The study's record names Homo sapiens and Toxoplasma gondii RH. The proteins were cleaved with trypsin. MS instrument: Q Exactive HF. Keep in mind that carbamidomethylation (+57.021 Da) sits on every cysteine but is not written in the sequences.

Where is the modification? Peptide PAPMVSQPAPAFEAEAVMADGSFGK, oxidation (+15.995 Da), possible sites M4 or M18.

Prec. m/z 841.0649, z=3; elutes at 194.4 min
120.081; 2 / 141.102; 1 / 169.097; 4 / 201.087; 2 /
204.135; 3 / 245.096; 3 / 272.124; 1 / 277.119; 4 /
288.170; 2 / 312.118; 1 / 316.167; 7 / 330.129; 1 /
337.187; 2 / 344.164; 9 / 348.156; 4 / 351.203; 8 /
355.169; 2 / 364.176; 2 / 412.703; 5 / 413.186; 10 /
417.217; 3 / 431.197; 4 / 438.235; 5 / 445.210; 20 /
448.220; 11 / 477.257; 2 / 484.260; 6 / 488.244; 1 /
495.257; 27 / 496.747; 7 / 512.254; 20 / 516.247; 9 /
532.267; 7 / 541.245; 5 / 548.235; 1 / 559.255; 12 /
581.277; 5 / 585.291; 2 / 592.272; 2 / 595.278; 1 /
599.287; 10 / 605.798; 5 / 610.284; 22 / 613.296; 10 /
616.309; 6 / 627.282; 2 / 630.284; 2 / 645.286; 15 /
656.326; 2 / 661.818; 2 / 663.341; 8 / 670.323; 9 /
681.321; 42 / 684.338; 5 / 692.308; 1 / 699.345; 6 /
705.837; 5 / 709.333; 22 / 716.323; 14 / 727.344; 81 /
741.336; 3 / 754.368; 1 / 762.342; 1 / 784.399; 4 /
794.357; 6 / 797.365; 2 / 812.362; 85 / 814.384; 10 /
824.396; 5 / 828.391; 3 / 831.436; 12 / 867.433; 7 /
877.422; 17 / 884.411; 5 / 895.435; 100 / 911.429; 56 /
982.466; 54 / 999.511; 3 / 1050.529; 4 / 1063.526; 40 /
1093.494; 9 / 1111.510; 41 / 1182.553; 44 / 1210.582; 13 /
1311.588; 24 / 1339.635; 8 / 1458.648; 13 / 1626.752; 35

When tested against b_7 at 727.344, y_8 at 812.362 and b_9 at 895.435, the placement at M4 holds and the placement at M18 does not. The site is M4, that is, PAPM(+15.99)VSQPAPAFEAEAVMADGSFGK.

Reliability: confident
Annotated peaks: b_9 = 895.44, y_8 = 812.36, b_7 = 727.34, y_9 = 911.43, y_10 = 982.47, y_12 = 1182.55, y_7 = 681.32, y_11 = 1111.51, b_11 = 1063.53, y_16 = 1626.75, y_5 = 495.26, y_13 = 1311.59, y_6 = 610.28, b_7-H2O = 709.33, internal PAFE = 445.21, b_5 = 512.25, b_9-H2O = 877.42, internal PAFEAE = 645.29, y_14 = 1458.65, internal PM(+15.99)VSQ = 559.26, b_9-CH4SO = 831.44, b_6 = 599.29, b_4 = 413.19, internal PAPAFE = 613.30, internal PAFEA = 516.25, internal PM(+15.99)V = 344.16, y_11-H2O = 1093.49, y_3 = 351.20, b_13 = 1339.64, internal PAF = 316.17, y_8-H2O = 794.36, a_5 = 484.26, y_4 = 438.24, b_6-H2O = 581.28, b_8 = 824.40, internal AFE = 348.16, internal FE = 277.12, internal PM(+15.99)VS = 431.20, b_2 = 169.10, y_2 = 204.14, internal PM(+15.99) = 245.10, internal PAPA = 337.19, immonium F = 120.08, internal EA = 201.09, y_6-H2O = 592.27, a_2 = 141.10, internal AEA = 272.12, internal EAE-H2O = 312.12, internal EAE = 330.13